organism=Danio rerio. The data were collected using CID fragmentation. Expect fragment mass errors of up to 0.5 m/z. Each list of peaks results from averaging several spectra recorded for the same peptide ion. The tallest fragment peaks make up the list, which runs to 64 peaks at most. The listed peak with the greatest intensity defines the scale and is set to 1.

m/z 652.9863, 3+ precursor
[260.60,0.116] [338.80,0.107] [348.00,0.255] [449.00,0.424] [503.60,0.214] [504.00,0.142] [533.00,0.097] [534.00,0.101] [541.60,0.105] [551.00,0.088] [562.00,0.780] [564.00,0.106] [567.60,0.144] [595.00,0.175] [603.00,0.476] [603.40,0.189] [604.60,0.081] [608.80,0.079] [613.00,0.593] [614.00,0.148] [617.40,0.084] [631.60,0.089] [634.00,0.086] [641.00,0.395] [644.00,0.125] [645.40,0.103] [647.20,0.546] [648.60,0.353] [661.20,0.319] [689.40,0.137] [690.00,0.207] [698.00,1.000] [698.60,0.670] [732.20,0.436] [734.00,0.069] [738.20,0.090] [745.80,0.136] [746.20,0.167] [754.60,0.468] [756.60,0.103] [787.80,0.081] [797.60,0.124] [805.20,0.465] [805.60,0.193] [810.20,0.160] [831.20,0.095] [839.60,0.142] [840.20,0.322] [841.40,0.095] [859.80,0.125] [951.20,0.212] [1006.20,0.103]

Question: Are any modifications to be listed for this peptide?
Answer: Yes, record carbamidomethylation on C12.

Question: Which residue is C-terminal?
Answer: It is lysine (K).

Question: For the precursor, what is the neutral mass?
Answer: Computed: 1955.937 Da. Method: (m/z − 1.00728) × 3.

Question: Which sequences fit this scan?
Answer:
#1 LPQPDGGSAQNC(cam)AVLTSGGK (prob. 99%)

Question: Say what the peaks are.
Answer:
m/z 348.00: y4
m/z 449.00: y5
m/z 562.00: y6
m/z 661.20: y7
m/z 732.20: y8
m/z 1006.20: y10
m/z 503.60: y10(2+)
m/z 567.60: y11(2+)
m/z 603.00: y12(2+)
m/z 810.20: y17(2+)
m/z 551.00: b5
m/z 951.20: b10
m/z 613.00: b12(2+)
m/z 648.60: b13(2+)
m/z 698.00: b14(2+)
m/z 754.60: b15(2+)
m/z 734.00: b8-H2O
m/z 745.80: b15-H2O(2+)
m/z 533.00: b11(2+) or b5-H2O
m/z 805.20: b16(2+) or b9-H2O

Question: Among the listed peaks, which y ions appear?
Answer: y4, y5, y6, y7, y8, y10, y11, y12 and y17.

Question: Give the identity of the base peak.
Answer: The peak at m/z 698.00 is the ion b14(2+), which here means the first 14 residues (LPQPDGGSAQNCAV), charge 2+.